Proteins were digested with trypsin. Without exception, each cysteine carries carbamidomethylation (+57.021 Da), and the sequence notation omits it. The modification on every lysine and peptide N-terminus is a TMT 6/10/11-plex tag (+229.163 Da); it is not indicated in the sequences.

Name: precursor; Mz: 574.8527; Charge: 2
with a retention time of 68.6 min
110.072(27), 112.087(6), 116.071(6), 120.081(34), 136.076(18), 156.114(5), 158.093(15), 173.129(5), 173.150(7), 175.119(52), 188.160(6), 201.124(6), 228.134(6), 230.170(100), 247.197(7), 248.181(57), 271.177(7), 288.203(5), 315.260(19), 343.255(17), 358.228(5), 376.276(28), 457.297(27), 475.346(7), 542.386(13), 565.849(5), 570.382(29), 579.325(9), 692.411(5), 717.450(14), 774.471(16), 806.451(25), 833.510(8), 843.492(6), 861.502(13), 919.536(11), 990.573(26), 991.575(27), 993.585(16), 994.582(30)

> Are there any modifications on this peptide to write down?
No, none to report.

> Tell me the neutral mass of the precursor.
The expression (m/z − 1.00728) × 2 evaluates to 1147.691 Da.

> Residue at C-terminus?
Arginine (R).

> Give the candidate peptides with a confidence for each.
INIFGSLR - 0.99

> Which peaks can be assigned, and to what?
112.087 imm(R-NH3)
120.081 imm(F)
158.093 y1-NH3
173.129 int SL-CO
175.119 y1
201.124 int SL
228.134 int NI
230.170 whole tag
271.177 y2-NH3
288.203 y2
315.260 a1
343.255 b1
457.297 b2
542.386 a3
565.849 p-H2O^2
570.382 b3
579.325 y5
692.411 y6
717.450 b4
774.471 b5
806.451 y7
833.510 a6
843.492 b6-H2O
861.502 b6

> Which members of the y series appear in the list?
y1, y2, y5, y6 and y7.